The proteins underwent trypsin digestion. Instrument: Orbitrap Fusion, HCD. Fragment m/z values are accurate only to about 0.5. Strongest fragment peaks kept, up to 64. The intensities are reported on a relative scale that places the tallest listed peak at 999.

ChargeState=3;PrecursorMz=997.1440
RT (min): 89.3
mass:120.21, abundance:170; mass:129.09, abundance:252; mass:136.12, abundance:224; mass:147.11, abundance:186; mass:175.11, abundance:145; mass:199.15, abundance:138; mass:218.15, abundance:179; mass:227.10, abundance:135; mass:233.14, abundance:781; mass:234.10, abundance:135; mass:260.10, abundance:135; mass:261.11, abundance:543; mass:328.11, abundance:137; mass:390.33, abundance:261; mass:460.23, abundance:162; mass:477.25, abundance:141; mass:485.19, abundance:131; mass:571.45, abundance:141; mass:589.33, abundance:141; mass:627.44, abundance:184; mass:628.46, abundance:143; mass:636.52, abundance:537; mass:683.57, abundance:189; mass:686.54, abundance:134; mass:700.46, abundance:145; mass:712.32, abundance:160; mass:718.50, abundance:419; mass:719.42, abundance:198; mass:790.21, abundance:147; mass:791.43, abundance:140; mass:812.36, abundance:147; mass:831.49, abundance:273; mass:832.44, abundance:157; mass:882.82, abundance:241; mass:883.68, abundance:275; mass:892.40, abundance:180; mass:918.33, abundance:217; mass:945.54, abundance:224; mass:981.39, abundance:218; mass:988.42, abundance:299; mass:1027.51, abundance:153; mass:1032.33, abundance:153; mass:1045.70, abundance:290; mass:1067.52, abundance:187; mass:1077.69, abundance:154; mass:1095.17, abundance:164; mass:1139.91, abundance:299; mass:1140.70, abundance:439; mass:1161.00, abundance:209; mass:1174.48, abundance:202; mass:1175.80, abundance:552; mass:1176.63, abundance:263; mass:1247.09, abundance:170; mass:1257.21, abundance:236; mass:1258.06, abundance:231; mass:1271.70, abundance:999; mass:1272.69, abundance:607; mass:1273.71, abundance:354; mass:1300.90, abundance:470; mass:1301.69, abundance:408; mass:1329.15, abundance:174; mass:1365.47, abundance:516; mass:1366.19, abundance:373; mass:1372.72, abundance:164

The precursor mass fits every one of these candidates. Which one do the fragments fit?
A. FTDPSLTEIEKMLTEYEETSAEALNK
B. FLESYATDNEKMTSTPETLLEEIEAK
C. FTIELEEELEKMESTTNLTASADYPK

Option: B; peptide: FLESYATDNEKMTSTPETLLEEIEAK.

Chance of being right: 99%
Fragment annotation: imm. F = 120.21 | y1-H2O+ = 129.09 | imm. Y = 136.12 | y1+ = 147.11 | y2+ = 218.15 | a2+ = 233.14 | b2+ = 261.11 | b3+ = 390.33 | y4+ = 460.23 | b4+ = 477.25 | y5-H2O+ = 571.45 | y5+ = 589.33 | y11++ = 636.52 | y6-H2O+ = 700.46 | y6+ = 718.50 | y6+ 13C = 719.42 | b7+ = 812.36 | y7+ = 831.49 | y7+ 13C = 832.44 | y18++ = 1032.33 | y9+ = 1045.70 | y10+ = 1174.48 | y21++ = 1175.80 | y11+ = 1271.70 | y11+ 13C = 1272.69 | y23++ = 1300.90 | y24++ = 1365.47 | y12+ = 1372.72